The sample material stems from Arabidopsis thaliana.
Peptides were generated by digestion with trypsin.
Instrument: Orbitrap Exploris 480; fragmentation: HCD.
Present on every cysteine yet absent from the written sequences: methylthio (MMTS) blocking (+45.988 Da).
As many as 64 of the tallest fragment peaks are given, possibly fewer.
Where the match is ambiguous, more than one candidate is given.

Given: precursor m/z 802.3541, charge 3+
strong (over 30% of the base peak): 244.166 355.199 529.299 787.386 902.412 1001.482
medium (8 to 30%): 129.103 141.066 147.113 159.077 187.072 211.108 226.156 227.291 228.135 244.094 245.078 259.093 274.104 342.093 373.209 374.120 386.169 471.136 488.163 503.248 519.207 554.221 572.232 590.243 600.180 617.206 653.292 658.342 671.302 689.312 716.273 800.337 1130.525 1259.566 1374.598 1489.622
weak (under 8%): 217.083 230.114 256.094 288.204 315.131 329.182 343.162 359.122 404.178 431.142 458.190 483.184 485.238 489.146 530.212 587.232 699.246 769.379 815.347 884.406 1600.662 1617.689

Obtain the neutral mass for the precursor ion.
It comes to 2404.040 Da, via (m/z − 1.00728) × 3.

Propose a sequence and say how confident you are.
GESSSAAVVQDDEEVDEEGVEPK (prob. 0.99)

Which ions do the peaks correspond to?
y1 +K = 147.11, y2 +P = 244.17, y3 +E = 373.21, y5 +GV = 529.30, y6 +E = 658.34, y7 +E = 787.39, y8 +D = 902.41, y9 +V = 1001.48, y10 +E = 1130.53, y11 +E = 1259.57, y12 +D = 1374.60, y13 +D = 1489.62, y14 +Q = 1617.69, b2 +GE = 187.07, b3 +S = 274.10, b6 +SSA = 519.21, b7 +A = 590.24, b8 +V = 689.31, y1-18 = 129.10, y2-18 = 226.16, y3-18 = 355.20, y7-18 = 769.38, y8-18 = 884.41, y14-18(2+) = 800.34, b3-18 = 256.09, b7-18 = 572.23, b8-18 = 671.30, b16-18 = 1600.66, a2 = 159.08, internal ES = 217.08, internal VQ = 228.14, internal SAA = 230.11, internal QD = 244.09, internal DE = 245.08, internal EE = 259.09, internal SAAV = 329.18, internal VQD = 343.16, internal QDD = 359.12, internal DEE = 374.12, internal DEEG = 431.14, internal VQDD = 458.19, internal QDDE = 488.16, internal DDEE = 489.15

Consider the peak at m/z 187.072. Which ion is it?
m/z 187.072 = b2; the first 2 residues (GE), charge 1+.

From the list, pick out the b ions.
b2, b3, b6, b7 and b8.

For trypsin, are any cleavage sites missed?
None.